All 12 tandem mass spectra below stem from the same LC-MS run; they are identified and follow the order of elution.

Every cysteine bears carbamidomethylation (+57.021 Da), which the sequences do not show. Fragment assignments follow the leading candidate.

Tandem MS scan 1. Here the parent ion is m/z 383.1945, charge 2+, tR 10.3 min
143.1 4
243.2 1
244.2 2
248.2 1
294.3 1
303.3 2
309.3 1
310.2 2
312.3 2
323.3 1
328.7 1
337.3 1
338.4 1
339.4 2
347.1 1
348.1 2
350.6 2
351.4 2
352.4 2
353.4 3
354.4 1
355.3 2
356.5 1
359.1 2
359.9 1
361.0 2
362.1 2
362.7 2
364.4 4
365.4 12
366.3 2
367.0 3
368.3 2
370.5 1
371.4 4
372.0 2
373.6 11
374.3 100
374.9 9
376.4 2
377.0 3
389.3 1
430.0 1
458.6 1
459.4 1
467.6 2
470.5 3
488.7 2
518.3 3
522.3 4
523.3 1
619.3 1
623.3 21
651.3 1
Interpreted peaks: 522.3: y4, 623.3: y5 +T, 312.3: y5²⁺, 143.1: b2 +AA, 374.3: precursor-H2O²⁺, 523.3: y4 13C
Top candidate: AATDIM[Oxidation]K - high, 98%
Formula: C31H56N8O12S
Matched intensity: 54%
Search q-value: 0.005
Observed mass: 764.374 Da

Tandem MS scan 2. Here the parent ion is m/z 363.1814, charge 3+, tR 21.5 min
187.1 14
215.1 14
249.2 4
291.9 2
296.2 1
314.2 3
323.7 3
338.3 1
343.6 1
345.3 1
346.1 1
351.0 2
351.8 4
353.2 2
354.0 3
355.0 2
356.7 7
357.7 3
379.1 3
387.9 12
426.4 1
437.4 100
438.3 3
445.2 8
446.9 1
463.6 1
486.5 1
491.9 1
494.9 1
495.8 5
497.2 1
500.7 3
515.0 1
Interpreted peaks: 323.7: y6²⁺, 387.9: y7²⁺ +Q, 437.4: y8²⁺ +V, 215.1: b2 +DV, 314.2: b3 +V, 187.1: a2
Top candidate: DVVQYGHGGR - fairly high, 95%
Formula: C46H70N16O15
Matched intensity: 69%
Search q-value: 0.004
Observed mass: 1086.522 Da

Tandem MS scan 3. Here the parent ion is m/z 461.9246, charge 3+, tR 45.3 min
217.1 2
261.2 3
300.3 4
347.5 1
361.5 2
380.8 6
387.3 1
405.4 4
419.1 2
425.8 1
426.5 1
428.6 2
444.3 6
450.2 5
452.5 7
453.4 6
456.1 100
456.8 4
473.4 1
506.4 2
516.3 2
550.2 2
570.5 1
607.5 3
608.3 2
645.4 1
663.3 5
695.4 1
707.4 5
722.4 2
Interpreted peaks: 645.4: y5, 506.4: y8²⁺ +RPI, 217.1: a2, 456.1: precursor-H2O³⁺
Top candidate: EDKRPIEEIVR - high, 99%
Formula: C59H102N18O20
Matched intensity: 58%
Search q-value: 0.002
Observed mass: 1382.752 Da

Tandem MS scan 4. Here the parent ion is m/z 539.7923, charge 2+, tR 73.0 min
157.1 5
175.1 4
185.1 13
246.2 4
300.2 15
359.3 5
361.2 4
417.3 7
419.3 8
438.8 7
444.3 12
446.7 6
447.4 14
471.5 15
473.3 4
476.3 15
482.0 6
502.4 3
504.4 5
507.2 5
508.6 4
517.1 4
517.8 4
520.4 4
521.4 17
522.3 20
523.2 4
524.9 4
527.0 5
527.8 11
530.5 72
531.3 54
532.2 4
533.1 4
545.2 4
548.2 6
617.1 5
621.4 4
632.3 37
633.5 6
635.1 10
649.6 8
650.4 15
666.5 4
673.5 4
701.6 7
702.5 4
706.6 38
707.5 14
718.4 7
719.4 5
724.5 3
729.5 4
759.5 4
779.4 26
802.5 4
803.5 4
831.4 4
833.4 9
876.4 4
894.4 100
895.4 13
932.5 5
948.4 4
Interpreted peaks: 444.3: y4, 632.3: y6 +TS, 779.4: y7 +F, 894.4: y8 +D, 185.1: b2 +AI, 300.2: b3 +D, 548.2: b5 +FT, 831.4: b8 +SPV, 932.5: b9 +T, 876.4: y8-H2O, 157.1: a2, 419.3: a4, 530.5: precursor-H2O²⁺, 633.5: y6 13C, 895.4: y8 13C
Top candidate: AIDFTSPVTK - high, 99%
Formula: C49H79N11O16
Matched intensity: 45%
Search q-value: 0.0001
Observed mass: 1077.570 Da

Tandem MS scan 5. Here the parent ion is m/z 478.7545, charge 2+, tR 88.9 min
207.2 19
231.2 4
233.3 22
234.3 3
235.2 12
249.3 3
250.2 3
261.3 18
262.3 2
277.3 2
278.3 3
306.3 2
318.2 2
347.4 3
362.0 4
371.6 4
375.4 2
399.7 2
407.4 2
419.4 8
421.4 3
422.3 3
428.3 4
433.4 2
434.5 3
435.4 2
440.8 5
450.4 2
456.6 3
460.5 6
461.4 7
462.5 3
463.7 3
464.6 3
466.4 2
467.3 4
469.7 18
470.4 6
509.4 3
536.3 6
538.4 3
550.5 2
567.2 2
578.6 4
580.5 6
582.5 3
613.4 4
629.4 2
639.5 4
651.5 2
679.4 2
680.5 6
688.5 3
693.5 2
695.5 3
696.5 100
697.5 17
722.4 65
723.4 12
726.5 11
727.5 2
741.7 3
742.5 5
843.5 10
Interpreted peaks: 306.3: y2 +MR, 419.4: y3 +L, 582.5: y4 +Y, 639.5: y5 +G, 696.5: y6 +G, 843.5: y7 +F, 261.3: b2 +IF, 318.2: b3 +G, 375.4: b4 +G, 538.4: b5 +Y, 651.5: b6 +L, 233.3: a2, 469.7: precursor-H2O²⁺, 697.5: y6 13C
Top candidate: IFGGYLMR - high, 99%
Formula: C45H69N11O10S
Matched intensity: 44%
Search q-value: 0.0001
Observed mass: 955.494 Da

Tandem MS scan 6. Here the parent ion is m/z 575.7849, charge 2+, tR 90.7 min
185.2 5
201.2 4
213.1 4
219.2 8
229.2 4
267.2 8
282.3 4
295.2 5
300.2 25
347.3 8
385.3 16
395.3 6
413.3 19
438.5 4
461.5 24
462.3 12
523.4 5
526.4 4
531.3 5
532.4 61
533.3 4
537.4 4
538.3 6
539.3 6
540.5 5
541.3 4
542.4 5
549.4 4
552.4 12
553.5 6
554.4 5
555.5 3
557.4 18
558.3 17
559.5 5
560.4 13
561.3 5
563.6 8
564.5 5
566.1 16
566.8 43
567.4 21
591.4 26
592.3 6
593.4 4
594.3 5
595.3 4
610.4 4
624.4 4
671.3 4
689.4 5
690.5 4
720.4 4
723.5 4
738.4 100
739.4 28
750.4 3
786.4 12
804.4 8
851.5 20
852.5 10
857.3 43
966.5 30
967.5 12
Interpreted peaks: 347.3: y3 +SLK, 462.3: y4 +D, 591.4: y5 +E, 738.4: y6 +F, 851.5: y7 +L, 966.5: y8 +D, 532.4: y9²⁺ +P, 185.2: b2 +SP, 300.2: b3 +D, 413.3: b4 +L, 560.4: b5 +F, 689.4: b6 +E, 804.4: b7 +D, 720.4: y6-H2O, 282.3: b3-H2O, 395.3: b4-H2O, 542.4: b5-H2O, 786.4: b7-H2O, 385.3: a4, 566.8: precursor-H2O²⁺, 561.3: b5 13C, 592.3: y5 13C, 739.4: y6 13C, 852.5: y7 13C, 967.5: y8 13C
Top candidate: SPDLFEDSLK - high, 99%
Formula: C51H79N11O19
Matched intensity: 62%
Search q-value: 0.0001
Observed mass: 1149.555 Da

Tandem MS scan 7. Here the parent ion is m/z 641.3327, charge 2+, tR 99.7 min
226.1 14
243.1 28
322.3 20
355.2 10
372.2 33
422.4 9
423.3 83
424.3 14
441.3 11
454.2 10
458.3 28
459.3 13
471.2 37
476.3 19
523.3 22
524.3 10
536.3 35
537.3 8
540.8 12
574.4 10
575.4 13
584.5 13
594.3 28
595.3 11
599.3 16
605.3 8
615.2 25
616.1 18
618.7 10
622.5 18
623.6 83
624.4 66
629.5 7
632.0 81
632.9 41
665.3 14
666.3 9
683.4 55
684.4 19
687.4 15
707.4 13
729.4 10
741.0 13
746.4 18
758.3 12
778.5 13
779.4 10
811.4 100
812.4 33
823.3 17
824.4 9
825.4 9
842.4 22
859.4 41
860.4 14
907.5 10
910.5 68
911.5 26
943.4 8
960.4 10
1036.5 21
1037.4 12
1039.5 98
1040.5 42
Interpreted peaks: 322.3: y2 +FR, 423.3: y3 +T, 536.3: y4 +L, 683.4: y5 +F, 811.4: y6 +Q, 910.5: y7 +V, 1039.5: y8 +E, 584.5: y9²⁺ +Q, 243.1: b2 +NQ, 372.2: b3 +E, 471.2: b4 +V, 599.3: b5 +Q, 746.4: b6 +F, 859.4: b7 +L, 226.1: b2-NH3, 454.2: b4-NH3, 729.4: b6-NH3, 842.4: b7-NH3, 943.4: b8-NH3, 632.0: precursor-H2O²⁺, 424.3: y3 13C, 537.3: y4 13C, 684.4: y5 13C, 812.4: y6 13C, 860.4: b7 13C, 911.5: y7 13C, 1040.5: y8 13C
Top candidate: NQEVQFLTFR - high, 99%
Formula: C58H88N16O17
Matched intensity: 59%
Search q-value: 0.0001
Observed mass: 1280.651 Da

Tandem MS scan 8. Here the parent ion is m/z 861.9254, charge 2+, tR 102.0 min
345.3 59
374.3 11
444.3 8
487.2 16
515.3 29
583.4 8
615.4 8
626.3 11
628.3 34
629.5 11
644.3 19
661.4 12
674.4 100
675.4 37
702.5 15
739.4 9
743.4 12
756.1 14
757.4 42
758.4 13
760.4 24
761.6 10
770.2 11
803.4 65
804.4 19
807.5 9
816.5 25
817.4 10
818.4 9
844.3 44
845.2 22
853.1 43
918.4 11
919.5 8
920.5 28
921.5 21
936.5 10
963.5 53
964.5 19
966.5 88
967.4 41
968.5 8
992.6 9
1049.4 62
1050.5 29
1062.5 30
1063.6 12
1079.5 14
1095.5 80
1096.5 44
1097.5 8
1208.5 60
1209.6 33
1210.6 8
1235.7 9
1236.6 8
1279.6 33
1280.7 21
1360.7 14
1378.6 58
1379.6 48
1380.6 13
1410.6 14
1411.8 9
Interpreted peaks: 345.3: y3 +PTK, 674.4: y6 +PTM, 803.4: y7 +E, 966.5: y8 +Y, 1095.5: y9 +E, 1208.5: y10 +L, 1279.6: y11 +A, 1410.6: y12 +M, 444.3: b5, 515.3: b6 +A, 628.3: b7 +L, 757.4: b8 +E, 920.5: b9 +Y, 1049.4: b10 +E, 1378.6: b13 +PTM, 739.4: b8-H2O, 1360.7: b13-H2O, 487.2: a6, 853.1: precursor-H2O²⁺, 629.5: b7 13C, 675.4: y6 13C, 758.4: b8 13C, 804.4: y7 13C, 967.4: y8 13C, 1050.5: b10 13C, 1096.5: y9 13C, 1209.6: y10 13C, 1280.7: y11 13C, 1379.6: b13 13C, 1411.8: y12 13C
Top candidate: ALGAMALEYEPTMPTK - high, 99%
Formula: C76H123N17O24S2
Matched intensity: 69%
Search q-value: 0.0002
Observed mass: 1721.836 Da

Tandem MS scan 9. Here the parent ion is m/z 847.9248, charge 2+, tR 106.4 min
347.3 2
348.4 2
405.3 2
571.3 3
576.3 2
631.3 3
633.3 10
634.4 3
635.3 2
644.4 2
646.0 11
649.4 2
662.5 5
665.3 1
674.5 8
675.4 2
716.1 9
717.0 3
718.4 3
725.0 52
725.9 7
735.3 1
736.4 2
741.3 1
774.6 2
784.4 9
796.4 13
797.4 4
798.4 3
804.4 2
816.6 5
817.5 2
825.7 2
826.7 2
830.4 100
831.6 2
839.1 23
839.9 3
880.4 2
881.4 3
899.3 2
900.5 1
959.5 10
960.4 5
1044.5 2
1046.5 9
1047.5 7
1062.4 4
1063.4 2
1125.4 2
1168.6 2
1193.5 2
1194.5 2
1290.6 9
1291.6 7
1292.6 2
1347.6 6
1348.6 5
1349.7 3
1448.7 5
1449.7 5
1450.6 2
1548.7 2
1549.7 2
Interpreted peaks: 576.3: y5, 633.3: y6 +G, 796.4: y7 +Y, 959.5: y8 +Y, 1046.5: y9 +S, 1290.6: y11 +PF, 646.0: y11²⁺, 1347.6: y12 +G, 674.5: y12²⁺, 1448.7: y13 +T, 725.0: y13²⁺, 774.6: y14²⁺ +V, 649.4: b6, 899.3: b8 +SY, 1062.4: b9 +Y, 1348.6: b12 +GTQ, 1548.7: b14 +SL, 716.1: y13-H2O²⁺, 631.3: b6-H2O, 718.4: b7-H2O, 881.4: b8-H2O, 1044.5: b9-H2O, 839.1: precursor-H2O²⁺, 634.4: y6 13C, 797.4: y7 13C, 960.4: y8 13C, 1047.5: y9 13C, 1063.4: b9 13C, 1291.6: y11 13C, 1349.7: b12 13C, 1449.7: y13 13C, 1549.7: b14 13C
Top candidate: FVTGPFSYYGTQSLK - high, 99%
Formula: C81H115N17O23
Matched intensity: 57%
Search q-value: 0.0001
Observed mass: 1693.835 Da

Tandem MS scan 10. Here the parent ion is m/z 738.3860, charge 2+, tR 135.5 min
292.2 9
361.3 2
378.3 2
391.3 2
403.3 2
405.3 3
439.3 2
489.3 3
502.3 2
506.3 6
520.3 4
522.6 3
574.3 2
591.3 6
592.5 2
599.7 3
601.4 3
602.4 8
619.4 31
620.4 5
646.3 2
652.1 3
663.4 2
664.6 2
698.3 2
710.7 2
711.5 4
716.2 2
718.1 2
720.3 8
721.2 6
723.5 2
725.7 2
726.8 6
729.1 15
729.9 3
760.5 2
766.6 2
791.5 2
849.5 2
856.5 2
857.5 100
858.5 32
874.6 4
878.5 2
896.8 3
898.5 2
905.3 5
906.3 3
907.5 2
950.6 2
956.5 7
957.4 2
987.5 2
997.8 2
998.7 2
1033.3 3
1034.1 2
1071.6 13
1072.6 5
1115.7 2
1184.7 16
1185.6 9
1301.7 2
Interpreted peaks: 361.3: y2 +WR, 489.3: y3 +Q, 602.4: y4 +L, 857.5: y7 +PSA, 956.5: y8 +V, 1071.6: y9 +D, 1184.7: y10 +I, 292.2: b2 +YQ, 405.3: b3 +I, 520.3: b4 +D, 619.4: b5 +V, 874.6: b8 +PSA, 987.5: b9 +L, 1115.7: b10 +Q, 1301.7: b11 +W, 502.3: b4-H2O, 601.4: b5-H2O, 591.3: a5, 729.1: precursor-H2O²⁺, 620.4: b5 13C, 858.5: y7 13C, 957.4: y8 13C, 1072.6: y9 13C, 1185.6: y10 13C
Top candidate: YQIDVPSALQWR - high, 99%
Formula: C68H102N18O19
Matched intensity: 73%
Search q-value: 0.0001
Observed mass: 1474.757 Da

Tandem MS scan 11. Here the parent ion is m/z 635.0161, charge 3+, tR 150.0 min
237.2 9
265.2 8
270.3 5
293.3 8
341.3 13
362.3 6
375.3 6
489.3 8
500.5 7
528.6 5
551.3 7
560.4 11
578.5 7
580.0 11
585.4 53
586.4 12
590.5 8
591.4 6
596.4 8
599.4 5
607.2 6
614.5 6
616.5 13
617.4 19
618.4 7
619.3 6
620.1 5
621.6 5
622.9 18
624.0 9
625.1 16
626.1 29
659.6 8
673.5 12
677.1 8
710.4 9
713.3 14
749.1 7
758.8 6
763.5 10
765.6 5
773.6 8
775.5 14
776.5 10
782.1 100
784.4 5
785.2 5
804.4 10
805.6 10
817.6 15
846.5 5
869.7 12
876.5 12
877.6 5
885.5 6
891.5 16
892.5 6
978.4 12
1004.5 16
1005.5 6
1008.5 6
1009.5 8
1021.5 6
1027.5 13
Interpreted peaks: 375.3: y3 +LSR, 585.4: y5 +PI, 293.3: y5²⁺, 713.3: y6 +Q, 876.5: y7 +Y, 677.1: y11²⁺, 782.1: y13²⁺ +PL, 817.6: y14²⁺ +A, 270.3: b3 +GVL, 341.3: b4 +A, 551.3: b6 +PL, 1027.5: b10, 617.4: y10-H2O²⁺, 586.4: y5 13C, 877.6: y7 13C
Top candidate: GVLAPLTM[Oxidation]DIYQPILSR - high, 99%
Formula: C86H143N21O25S
Matched intensity: 40%
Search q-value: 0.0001
Observed mass: 1902.026 Da

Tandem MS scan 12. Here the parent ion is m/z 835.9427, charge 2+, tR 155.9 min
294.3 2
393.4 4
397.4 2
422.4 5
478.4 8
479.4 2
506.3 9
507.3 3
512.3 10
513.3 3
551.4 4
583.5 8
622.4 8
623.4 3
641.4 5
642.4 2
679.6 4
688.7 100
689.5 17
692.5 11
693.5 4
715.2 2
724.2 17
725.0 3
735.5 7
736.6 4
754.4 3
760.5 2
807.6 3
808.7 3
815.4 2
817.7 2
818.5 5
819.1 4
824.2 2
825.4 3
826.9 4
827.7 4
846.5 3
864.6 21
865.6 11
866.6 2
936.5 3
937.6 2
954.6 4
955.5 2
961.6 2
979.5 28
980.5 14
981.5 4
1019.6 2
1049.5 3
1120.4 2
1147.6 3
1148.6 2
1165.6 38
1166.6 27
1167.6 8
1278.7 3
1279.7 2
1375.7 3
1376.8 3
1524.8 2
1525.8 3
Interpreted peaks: 294.3: y2 +FK, 422.4: y3 +K, 551.4: y4 +E, 622.4: y5 +A, 735.5: y6 +L, 864.6: y7 +E, 979.5: y8 +D, 1165.6: y9 +W, 583.5: y9²⁺, 1278.7: y10 +I, 1375.7: y11 +P, 688.7: y11²⁺, 724.2: y12²⁺ +A, 393.4: b4, 506.3: b5 +I, 692.5: b6 +W, 807.6: b7 +D, 936.5: b8 +E, 1049.5: b9 +L, 1524.8: b13, 846.5: y7-H2O, 961.6: y8-H2O, 1147.6: y9-H2O, 478.4: a5, 507.3: b5 13C, 623.4: y5 13C, 693.5: b6 13C, 736.6: y6 13C, 865.6: y7 13C, 937.6: b8 13C, 980.5: y8 13C, 1166.6: y9 13C, 1279.7: y10 13C, 1376.8: y11 13C, 1525.8: b13 13C
Top candidate: [Gln->pyro-Glu]-QLAPIWDELAEKFK - high, 99%
Formula: C80H119N17O22
Matched intensity: 77%
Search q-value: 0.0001
Observed mass: 1669.871 Da

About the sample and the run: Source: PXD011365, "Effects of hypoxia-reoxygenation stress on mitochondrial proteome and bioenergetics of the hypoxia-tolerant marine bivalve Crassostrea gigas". organism=Magallana gigas. Recorded for this sample: material: gill mitochondria; extract: phosphoprotein-enriched mitochondrial proteins. The protein sample was treated with trypsin for digestion. The experiment used CID for fragmentation. Fragments were measured at unit resolution, so match them within 0.5 m/z.